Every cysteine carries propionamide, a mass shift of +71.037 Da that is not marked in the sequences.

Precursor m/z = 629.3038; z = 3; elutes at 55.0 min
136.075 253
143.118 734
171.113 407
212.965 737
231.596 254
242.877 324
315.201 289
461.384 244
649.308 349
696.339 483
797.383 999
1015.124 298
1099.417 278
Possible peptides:
* GISGVSVDM(ox)NITYMSPAK (confidence 60%)
Observed mass: 1884.890 Da
Assigned peaks:
m/z 136.075: imm(Y)
m/z 143.118: a2
m/z 171.113: b2
m/z 315.201: y3
m/z 696.339: y6
m/z 797.383: y7

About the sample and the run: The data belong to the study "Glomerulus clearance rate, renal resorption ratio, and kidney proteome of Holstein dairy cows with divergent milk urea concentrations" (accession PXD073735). The origin of the sample is Bos taurus. Sample conditions: strain: German Holstein; material: kidney cortex and medulla; medium: total mixed ration, 15% crude protein. Protease for the digest: trypsin. Spectra were acquired on Q Exactive HF.